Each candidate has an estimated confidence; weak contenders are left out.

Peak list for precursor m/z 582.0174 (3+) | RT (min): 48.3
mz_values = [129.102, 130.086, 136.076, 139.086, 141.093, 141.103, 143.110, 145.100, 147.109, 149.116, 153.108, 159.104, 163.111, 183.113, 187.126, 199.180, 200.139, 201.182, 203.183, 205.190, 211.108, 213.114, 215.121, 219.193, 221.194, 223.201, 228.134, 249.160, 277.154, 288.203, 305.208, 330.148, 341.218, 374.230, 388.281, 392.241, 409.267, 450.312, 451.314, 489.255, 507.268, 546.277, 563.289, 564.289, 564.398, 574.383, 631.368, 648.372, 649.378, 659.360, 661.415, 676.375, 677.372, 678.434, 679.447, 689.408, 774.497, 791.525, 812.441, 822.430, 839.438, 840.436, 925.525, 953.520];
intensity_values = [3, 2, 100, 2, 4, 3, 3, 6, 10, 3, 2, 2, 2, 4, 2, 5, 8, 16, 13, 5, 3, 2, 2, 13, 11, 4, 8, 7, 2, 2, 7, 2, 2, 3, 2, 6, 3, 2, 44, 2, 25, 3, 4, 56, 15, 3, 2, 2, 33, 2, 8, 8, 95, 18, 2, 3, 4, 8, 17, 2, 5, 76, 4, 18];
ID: [iTRAQ8plex]-SDGIYIINLK[iTRAQ8plex] [0.99]
Elemental formula: C66[13C]14H134N18[15N]2O22 | Calculated mass: 1743.0392 Da | Precursor error: -5.1 ppm | Intensity explained: 78% | Bonds covered: 9 of 9 | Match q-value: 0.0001 | Observed mass: 1743.030 Da | Order not fixed by the main ion series: none
Interpreted peaks: 136.08 [immonium Y]; 200.14 [IN-CO internal]; 228.13 [IN internal]; 249.16 [IY-CO internal]; 277.15 [IY internal]; 305.21 [tag ion]; 341.22 [IIN internal]; 392.24 [b(1)]; 451.31 [y(1)]; 489.26 [b(2)-H2O]; 507.27 [b(2)]; 546.28 [b(3)-H2O]; 564.29 [b(3)]; 564.40 [y(2)]; 649.38 [a(4)]; 659.36 [b(4)-H2O]; 661.42 [y(3)-NH3]; 677.37 [b(4)]; 678.43 [y(3)]; 774.50 [y(4)-NH3]; 791.53 [y(4)]; 812.44 [a(5)]; 822.43 [b(5)-H2O]; 840.44 [b(5)]; 925.53 [a(6)]; 953.52 [b(6)]

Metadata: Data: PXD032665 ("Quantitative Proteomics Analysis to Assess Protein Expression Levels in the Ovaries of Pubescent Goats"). Material from Capra hircus was analysed. The proteins underwent trypsin digestion. The mass spectrometer used for acquisition was Q Exactive HF.